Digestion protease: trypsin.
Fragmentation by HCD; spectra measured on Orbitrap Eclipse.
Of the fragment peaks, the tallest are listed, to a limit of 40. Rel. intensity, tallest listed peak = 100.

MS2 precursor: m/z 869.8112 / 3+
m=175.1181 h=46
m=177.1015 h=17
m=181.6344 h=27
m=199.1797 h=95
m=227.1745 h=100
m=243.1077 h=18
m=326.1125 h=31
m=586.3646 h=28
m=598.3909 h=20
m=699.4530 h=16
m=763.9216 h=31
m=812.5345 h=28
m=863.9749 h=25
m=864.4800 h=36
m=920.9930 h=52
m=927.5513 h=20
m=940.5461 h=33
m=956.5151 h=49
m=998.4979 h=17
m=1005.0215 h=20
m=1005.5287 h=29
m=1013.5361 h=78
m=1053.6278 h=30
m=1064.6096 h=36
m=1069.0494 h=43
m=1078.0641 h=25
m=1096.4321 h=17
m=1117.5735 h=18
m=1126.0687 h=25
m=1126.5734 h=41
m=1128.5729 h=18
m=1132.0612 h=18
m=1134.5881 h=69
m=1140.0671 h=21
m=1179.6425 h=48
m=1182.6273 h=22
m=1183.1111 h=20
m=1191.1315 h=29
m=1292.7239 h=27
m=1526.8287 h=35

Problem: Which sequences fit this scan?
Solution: LLINQNANSLSFIDHDLILNAIR 0.99

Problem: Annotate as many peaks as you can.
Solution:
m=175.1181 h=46 y1+
m=177.1015 h=17 none
m=181.6344 h=27 none
m=199.1797 h=95 a2+
m=227.1745 h=100 b2+
m=243.1077 h=18 int(NQ)
m=326.1125 h=31 none
m=586.3646 h=28 y5+
m=598.3909 h=20 none
m=699.4530 h=16 y6+
m=763.9216 h=31 y13++
m=812.5345 h=28 y7+
m=863.9749 h=25 y15++
m=864.4800 h=36 y15++ iso1
m=920.9930 h=52 y16++
m=927.5513 h=20 y8+
m=940.5461 h=33 none
m=956.5151 h=49 y17++
m=998.4979 h=17 none
m=1005.0215 h=20 y18-NH3++
m=1005.5287 h=29 y18-NH3++ iso1
m=1013.5361 h=78 y18++
m=1053.6278 h=30 none
m=1064.6096 h=36 y9+
m=1069.0494 h=43 y19-NH3++
m=1078.0641 h=25 none
m=1096.4321 h=17 none
m=1117.5735 h=18 none
m=1126.0687 h=25 y20-NH3++
m=1126.5734 h=41 y20-NH3++ iso1
m=1128.5729 h=18 none
m=1132.0612 h=18 none
m=1134.5881 h=69 y20++
m=1140.0671 h=21 none
m=1179.6425 h=48 y10+
m=1182.6273 h=22 y21-NH3++
m=1183.1111 h=20 none
m=1191.1315 h=29 y21++
m=1292.7239 h=27 y11+
m=1526.8287 h=35 y13+

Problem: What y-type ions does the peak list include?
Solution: y1, y5, y6, y7, y8, y9, y10, y11, y13, y15, y16, y17, y18, y20 and y21.

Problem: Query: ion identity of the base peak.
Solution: The annotation at m/z 227.1745 is b2+, which stands for the first 2 residues (LL), charge 1+.

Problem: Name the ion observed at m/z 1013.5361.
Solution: For m/z 1013.5361, the assignment is y18++: the last 18 residues (NANSLSFIDHDLILNAIR), charge 2+.

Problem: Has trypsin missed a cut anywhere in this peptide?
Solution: No site was missed.